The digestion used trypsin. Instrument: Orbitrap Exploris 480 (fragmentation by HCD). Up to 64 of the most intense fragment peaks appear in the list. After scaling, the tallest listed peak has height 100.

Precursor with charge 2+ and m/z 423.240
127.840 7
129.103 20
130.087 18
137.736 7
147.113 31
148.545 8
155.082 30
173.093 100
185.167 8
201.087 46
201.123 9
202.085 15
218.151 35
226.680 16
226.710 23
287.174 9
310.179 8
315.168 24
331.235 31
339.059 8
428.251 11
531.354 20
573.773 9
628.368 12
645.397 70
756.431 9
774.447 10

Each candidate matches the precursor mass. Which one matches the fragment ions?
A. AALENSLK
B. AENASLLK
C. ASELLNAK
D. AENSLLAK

D. Count of matched b and y ions: 2 for A, 5 for B, 3 for C and 7 for D.

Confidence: 99%
Peak labels:
y1	147.113
y2	218.151
y3	331.235
y5	531.354
y6	645.397
y7	774.447
b2	201.087
y1-H2O	129.103
y1-NH3	130.087
y2-NH3	201.123
y6-NH3	628.368
y7-H2O	756.431
a2	173.093
internal NS	202.085
internal NSL	315.168
internal NSLL	428.251